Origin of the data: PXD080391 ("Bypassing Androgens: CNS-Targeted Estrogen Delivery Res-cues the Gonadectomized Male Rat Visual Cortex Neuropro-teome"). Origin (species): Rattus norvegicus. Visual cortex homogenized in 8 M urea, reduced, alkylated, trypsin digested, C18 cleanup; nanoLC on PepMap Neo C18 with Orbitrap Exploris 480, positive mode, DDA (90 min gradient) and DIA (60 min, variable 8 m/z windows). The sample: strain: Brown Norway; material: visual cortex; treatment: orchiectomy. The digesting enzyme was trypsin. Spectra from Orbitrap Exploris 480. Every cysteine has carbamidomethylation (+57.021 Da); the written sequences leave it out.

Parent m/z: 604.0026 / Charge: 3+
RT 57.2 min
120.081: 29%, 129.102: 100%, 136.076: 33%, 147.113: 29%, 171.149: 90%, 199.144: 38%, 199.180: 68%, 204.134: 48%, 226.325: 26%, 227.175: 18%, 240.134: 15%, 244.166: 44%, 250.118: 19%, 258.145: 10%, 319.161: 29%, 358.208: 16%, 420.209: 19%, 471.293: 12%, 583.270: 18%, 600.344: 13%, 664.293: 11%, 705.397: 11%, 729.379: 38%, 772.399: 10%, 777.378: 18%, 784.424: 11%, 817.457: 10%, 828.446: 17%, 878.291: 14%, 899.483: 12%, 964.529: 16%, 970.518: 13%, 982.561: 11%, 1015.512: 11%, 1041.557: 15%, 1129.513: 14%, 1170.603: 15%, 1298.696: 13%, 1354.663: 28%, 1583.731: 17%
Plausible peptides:
1. VVIAEKEAAAVEELNPK	confident
Modified residues: none
Molecular formula: C80H136N20O27
Monoisotopic mass: 1808.9884 Da
Mass error: -1.3 ppm
Explained intensity: 47%
Backbone bonds with an ion: 12 of 16
Protein: Nucleosome assembly protein 1-like 4 (Nap1l4, Q5U2Z3)
Protein positions: 141-157
Order taken from the database: I3-E5
What each peak is: 129.102 (y1-H2O) | 147.113 (y1) | 171.149 (a2) | 199.144 (b2) | 244.166 (y2) | 358.208 (y3) | 471.293 (y4) | 729.379 (y6) | 828.446 (y7) | 899.483 (y8) | 970.518 (y9) | 982.561 (b10) | 1041.557 (y10) | 1170.603 (y11) | 1298.696 (y12)